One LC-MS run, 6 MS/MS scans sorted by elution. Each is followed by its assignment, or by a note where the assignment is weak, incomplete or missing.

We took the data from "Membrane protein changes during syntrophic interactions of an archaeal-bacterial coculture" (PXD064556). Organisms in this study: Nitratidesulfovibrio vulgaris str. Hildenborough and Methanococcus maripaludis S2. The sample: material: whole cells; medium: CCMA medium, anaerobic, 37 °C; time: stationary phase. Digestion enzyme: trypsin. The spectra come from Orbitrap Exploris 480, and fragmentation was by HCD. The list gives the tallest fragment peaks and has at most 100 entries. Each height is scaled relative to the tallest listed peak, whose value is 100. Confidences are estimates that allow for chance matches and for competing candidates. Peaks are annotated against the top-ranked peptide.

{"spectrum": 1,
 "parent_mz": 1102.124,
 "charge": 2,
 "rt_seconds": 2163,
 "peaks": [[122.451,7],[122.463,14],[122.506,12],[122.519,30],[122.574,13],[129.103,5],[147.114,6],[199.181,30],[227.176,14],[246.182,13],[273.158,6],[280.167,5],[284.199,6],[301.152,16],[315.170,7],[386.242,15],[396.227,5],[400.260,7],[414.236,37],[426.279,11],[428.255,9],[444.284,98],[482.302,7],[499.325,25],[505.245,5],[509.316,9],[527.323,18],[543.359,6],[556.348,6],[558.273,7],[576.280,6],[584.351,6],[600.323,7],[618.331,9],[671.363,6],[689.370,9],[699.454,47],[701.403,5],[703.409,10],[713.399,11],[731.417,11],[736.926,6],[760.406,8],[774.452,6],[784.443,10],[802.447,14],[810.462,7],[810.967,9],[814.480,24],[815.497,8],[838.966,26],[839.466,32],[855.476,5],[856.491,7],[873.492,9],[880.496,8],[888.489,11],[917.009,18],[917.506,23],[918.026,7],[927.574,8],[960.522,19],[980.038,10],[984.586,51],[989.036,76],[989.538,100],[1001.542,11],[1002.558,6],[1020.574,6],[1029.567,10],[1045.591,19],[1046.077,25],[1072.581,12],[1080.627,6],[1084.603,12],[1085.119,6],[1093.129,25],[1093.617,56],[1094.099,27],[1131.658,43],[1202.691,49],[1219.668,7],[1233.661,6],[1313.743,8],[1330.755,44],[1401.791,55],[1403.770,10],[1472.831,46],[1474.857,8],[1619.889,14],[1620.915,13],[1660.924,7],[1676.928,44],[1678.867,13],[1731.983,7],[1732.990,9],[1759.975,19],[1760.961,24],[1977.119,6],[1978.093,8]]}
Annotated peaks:
* 147.114 = y1
* 246.182 = y2
* 444.284 = y4
* 543.359 = y5
* 699.454 = y6
* 814.480 = y7
* 927.574 = y8
* 984.586 = y9
* 1131.658 = y10
* 1202.691 = y11
* 1330.755 = y12
* 1401.791 = y13
* 701.403 = y13^2
* 1472.831 = y14
* 736.926 = y14^2
* 1619.889 = y15
* 810.462 = y15^2
* 1676.928 = y16
* 838.966 = y16^2
* 888.489 = y17^2
* 917.009 = y18^2
* 960.522 = y19^2
* 989.036 = y20^2
* 1045.591 = y21^2
* 227.176 = b2
* 284.199 = b3
* 428.255 = b5
* 527.323 = b6
* 584.351 = b7
* 731.417 = b8
* 802.447 = b9
* 873.492 = b10
* 1001.542 = b11
* 1072.581 = b12
* 1219.668 = b13
* 1759.975 = b18
* 880.496 = b18^2
* 129.103 = y1-H2O
* 426.279 = y4-H2O
* 1313.743 = y12-NH3
* 980.038 = y20-H2O^2
* 509.316 = b6-H2O
* 713.399 = b8-H2O
* 784.443 = b9-H2O
* 855.476 = b10-H2O
* 1020.574 = b21-NH3^2
* 199.181 = a2
* 400.260 = a5
* 499.325 = a6
* 556.348 = a7
* 774.452 = a9
* 1093.129 = prec-H2O^2
* 1093.617 = prec-NH3^2
* 301.152 = int GSGV
* 315.170 = int IGSG
* 810.967 = y15^2 isotope
* 839.466 = y16^2 isotope
* 917.506 = y18^2 isotope
* 989.538 = y20^2 isotope
Top hit: IIGSGVGFAAQAFGIDRVPTVK
Chance of being right: 99%
Not ruled out: none
Intensity explained: 74%
Species: Nitratidesulfovibrio vulgaris

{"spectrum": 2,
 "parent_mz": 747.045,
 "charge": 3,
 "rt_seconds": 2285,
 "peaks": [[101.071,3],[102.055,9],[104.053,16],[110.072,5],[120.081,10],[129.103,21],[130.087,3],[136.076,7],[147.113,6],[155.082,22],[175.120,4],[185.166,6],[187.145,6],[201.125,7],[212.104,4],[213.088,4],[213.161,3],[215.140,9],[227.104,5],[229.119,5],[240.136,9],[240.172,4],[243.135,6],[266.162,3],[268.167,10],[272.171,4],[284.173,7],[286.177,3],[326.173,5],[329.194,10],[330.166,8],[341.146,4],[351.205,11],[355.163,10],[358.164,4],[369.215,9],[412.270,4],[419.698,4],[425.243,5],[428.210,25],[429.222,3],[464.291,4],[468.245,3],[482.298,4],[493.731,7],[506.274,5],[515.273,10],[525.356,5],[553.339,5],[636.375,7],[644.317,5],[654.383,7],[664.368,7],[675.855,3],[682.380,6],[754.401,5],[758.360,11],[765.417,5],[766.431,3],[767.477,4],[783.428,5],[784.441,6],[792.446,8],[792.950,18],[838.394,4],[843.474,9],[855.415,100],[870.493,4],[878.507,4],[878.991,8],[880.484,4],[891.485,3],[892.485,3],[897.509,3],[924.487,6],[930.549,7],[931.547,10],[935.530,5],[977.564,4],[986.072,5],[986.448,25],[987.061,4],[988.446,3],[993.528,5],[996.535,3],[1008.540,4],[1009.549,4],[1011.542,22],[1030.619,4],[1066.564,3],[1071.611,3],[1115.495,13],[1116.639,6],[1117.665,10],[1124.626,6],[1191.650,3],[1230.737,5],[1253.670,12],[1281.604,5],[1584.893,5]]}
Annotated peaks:
* 175.120 = y1
* 272.171 = y2
* 329.194 = y3
* 515.273 = y4
* 644.317 = y5
* 758.360 = y6
* 855.415 = y7
* 428.210 = y7^2
* 986.448 = y8
* 493.731 = y8^2
* 1115.495 = y9
* 682.380 = b6
* 783.428 = b7
* 1011.542 = b9
* 506.274 = b9^2
* 1124.626 = b10
* 1253.670 = b11
* 838.394 = y7-NH3
* 419.698 = y7-NH3^2
* 240.136 = b2-H2O
* 227.104 = b4-NH3^2
* 664.368 = b6-H2O
* 765.417 = b7-H2O
* 878.507 = b8-H2O
* 993.528 = b9-H2O
* 102.055 = a1
* 654.383 = a6
* 155.082 = int GP
* 185.166 = int LV-CO
* 187.145 = int TL-CO
* 201.125 = int VT
* 212.104 = int PN
* 213.088 = int PD
* 213.161 = int LV
* 215.140 = int TL
* 229.119 = int DL
* 243.135 = int LE
* 326.173 = int PDL
* 330.166 = int TLD
* 341.146 = int PNE
* 358.164 = int DLE
* 425.243 = int PDLV
* 104.053 = imm. M
Top hit: EKPDLVTLDLEMPNEWGPR
Chance of being right: 98%
Not ruled out: none
Intensity explained: 57%
Species: Nitratidesulfovibrio vulgaris

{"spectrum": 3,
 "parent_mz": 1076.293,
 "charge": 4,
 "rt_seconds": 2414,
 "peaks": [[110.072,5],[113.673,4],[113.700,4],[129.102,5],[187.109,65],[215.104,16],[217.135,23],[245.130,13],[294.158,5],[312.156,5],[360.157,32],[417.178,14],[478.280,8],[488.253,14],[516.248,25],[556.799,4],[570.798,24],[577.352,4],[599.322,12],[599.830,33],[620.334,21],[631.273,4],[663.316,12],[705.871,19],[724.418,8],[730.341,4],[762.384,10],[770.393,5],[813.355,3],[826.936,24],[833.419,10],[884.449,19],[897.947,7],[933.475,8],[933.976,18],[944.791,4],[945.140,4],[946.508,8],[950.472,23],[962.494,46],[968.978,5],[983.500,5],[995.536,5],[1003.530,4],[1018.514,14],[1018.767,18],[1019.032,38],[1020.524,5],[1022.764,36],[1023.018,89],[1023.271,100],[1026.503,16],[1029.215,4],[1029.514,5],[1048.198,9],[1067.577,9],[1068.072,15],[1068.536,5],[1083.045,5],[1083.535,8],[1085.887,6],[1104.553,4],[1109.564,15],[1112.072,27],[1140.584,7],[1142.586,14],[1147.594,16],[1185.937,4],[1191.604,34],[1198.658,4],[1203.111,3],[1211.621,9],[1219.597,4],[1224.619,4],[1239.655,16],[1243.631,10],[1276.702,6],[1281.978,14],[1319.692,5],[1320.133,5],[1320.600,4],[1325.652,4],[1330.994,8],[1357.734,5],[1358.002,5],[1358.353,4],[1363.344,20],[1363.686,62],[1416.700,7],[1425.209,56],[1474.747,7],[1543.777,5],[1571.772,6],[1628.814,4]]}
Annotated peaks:
* 599.322 = y4
* 1198.658 = y10
* 599.830 = y10^2
* 705.871 = y12^2
* 770.393 = y13^2
* 826.936 = y14^2
* 884.449 = y15^2
* 933.976 = y16^2
* 962.494 = y17^2
* 1019.032 = y18^2
* 1112.072 = y20^2
* 1147.594 = y21^2
* 1211.621 = y22^2
* 1425.209 = y26^2
* 950.472 = y26^3
* 1474.747 = y27^2
* 983.500 = y27^3
* 1571.772 = y29^2
* 1048.198 = y29^3
* 1085.887 = y30^3
* 1109.564 = y31^3
* 1142.586 = y32^3
* 1191.604 = y33^3
* 1224.619 = y34^3
* 1243.631 = y35^3
* 1281.978 = y36^3
* 1330.994 = y37^3
* 1363.344 = y38^3
* 1022.764 = y38^4
* 215.104 = b2
* 312.156 = b3
* 631.273 = b6
* 730.341 = b7
* 1325.652 = b26^2
* 1203.111 = y22-NH3^2
* 1416.700 = y26-NH3^2
* 1029.514 = b10-H2O
* 1543.777 = b30-H2O^2
* 187.109 = a2
* 217.135 = int PF-CO
* 245.130 = int PF
* 294.158 = int GHV
* 360.157 = int PFD
* 417.178 = int PFDG
* 516.248 = int PFDGV
* 663.316 = int PFDGVF
* 110.072 = imm. H
* 1023.018 = y38^4 isotope
* 1023.271 = y38^4 2nd isotope
* 1363.686 = y38^3 isotope
Top hit: DVPFDGVFVAIGHVPNSEQAADLGVDLEPDGSIKVDRHMR
Chance of being right: 99%
Not ruled out: none
Intensity explained: 76%
Species: Nitratidesulfovibrio vulgaris

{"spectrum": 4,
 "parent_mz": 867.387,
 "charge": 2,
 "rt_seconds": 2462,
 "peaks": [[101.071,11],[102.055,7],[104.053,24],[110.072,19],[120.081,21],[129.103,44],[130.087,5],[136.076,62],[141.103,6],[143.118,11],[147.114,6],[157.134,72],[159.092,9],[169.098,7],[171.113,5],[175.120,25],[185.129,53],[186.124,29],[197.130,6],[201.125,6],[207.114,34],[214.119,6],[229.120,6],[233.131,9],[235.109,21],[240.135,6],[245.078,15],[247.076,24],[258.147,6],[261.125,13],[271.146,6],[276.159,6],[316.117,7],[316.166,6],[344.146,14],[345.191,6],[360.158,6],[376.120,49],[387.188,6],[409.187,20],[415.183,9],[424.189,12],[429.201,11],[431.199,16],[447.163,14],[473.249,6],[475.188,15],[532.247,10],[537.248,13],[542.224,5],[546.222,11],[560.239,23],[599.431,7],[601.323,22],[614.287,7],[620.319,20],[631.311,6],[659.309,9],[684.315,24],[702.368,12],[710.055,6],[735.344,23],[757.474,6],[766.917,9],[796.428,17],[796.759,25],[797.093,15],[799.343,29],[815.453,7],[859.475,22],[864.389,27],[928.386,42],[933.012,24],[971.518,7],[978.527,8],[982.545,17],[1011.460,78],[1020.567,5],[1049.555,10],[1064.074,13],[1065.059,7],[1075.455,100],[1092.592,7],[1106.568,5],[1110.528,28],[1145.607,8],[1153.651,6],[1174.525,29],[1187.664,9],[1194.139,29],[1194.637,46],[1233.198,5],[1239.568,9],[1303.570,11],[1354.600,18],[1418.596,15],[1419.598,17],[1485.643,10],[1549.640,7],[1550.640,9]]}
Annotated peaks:
* 175.120 = y1
* 409.187 = y3
* 537.248 = y4
* 684.315 = y5
* 799.343 = y6
* 928.386 = y7
* 1075.455 = y8
* 1174.525 = y9
* 1303.570 = y10
* 1418.596 = y11
* 1549.640 = y12
* 185.129 = b2
* 316.166 = b3
* 431.199 = b4
* 560.239 = b5
* 659.309 = b6
* 345.191 = y3-CH4SO
* 473.249 = y4-CH4SO
* 620.319 = y5-CH4SO
* 735.344 = y6-CH4SO
* 864.389 = y7-CH4SO
* 1011.460 = y8-CH4SO
* 1110.528 = y9-CH4SO
* 1239.568 = y10-CH4SO
* 1354.600 = y11-CH4SO
* 1485.643 = y12-CH4SO
* 157.134 = a2
* 532.247 = a5
* 631.311 = a6
* 344.146 = int DEV
* 360.158 = int IMD
* 376.120 = int MDE
* 475.188 = int MDEV
* 101.071 = imm. Q
* 102.055 = imm. E
* 104.053 = imm. M
* 120.081 = imm. F
* 1419.598 = y11 isotope
* 1550.640 = y12 isotope
Top hit: AIMDEVFEDFQSM[Oxidation]R
Chance of being right: 99%
Not ruled out: none
Intensity explained: 53%
Species: Nitratidesulfovibrio vulgaris

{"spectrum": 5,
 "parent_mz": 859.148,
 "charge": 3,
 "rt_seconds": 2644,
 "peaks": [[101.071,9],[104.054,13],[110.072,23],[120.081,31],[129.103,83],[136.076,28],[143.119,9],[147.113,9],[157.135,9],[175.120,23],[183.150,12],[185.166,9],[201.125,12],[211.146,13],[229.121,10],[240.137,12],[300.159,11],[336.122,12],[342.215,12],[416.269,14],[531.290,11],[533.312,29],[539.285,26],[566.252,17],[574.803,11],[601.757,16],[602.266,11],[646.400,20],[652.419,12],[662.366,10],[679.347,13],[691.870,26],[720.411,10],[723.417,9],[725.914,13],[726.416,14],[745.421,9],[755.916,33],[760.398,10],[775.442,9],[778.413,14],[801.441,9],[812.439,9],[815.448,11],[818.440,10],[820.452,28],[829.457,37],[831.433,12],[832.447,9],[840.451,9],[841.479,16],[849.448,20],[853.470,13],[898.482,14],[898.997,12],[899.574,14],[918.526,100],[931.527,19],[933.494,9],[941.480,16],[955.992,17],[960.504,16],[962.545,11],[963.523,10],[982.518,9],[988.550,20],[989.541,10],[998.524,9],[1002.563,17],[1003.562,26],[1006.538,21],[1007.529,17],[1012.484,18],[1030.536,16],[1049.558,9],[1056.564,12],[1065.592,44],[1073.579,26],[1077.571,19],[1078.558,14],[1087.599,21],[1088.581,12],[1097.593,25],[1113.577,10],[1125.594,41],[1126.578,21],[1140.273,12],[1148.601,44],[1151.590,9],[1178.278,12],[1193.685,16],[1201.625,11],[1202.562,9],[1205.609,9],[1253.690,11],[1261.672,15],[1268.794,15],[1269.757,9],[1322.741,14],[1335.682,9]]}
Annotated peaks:
* 175.120 = y1
* 918.526 = y7
* 1065.592 = y8
* 1193.685 = y9
* 1322.741 = y10
* 725.914 = y11^2
* 812.439 = b7
* 941.480 = b8
* 1125.594 = b10
* 1253.690 = b11
* 691.870 = b12^2
* 755.916 = b13^2
* 829.457 = b14^2
* 820.452 = b14-H2O^2
* 1097.593 = a10
* 853.470 = prec-NH3^3
* 533.312 = int KEKF
* 120.081 = imm. F
* 136.076 = imm. Y
* 726.416 = y11^2 isotope
Top hit: AEENRVIEAIKEKFPLLYWAR
Chance of being right: 90%
Not ruled out: none
Intensity explained: 32%
Species: Nitratidesulfovibrio vulgaris

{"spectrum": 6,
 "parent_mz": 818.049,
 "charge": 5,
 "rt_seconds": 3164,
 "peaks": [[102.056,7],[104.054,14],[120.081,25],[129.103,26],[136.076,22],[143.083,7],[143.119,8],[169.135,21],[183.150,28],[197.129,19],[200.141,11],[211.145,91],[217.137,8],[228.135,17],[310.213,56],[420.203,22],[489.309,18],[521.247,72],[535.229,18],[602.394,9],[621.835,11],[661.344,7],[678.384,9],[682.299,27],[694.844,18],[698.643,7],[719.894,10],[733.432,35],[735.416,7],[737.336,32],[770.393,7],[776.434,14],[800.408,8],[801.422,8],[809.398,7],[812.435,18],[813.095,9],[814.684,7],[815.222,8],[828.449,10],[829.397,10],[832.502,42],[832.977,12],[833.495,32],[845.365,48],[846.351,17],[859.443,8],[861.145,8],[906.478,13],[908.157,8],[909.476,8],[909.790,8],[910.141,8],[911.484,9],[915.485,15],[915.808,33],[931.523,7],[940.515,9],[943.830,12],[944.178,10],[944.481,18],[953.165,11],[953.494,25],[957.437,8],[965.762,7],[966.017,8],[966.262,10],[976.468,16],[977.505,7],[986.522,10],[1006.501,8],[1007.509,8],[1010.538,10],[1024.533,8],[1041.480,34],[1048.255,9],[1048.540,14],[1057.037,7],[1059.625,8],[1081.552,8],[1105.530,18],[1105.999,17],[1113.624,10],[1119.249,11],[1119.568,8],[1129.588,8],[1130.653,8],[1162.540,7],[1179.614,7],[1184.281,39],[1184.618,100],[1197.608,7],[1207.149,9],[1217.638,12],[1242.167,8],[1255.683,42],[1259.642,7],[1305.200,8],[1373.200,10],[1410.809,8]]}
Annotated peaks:
* 489.309 = y5
* 602.394 = y6
* 733.432 = y7
* 832.502 = y8
* 1059.625 = y10
* 1130.653 = y11
* 694.844 = b11^2
* 915.485 = b24^3
* 953.165 = b25^3
* 129.103 = y1-H2O
* 1113.624 = y11-NH3
* 102.056 = imm. E
* 104.054 = imm. M
* 120.081 = imm. F
* 136.076 = imm. Y
* 953.494 = b25^3 isotope
Top hit: GYEEKYEVYKVPFTEIANKEVGLGIVANIVMLGALTK
Chance of being right: 60%
Not ruled out: none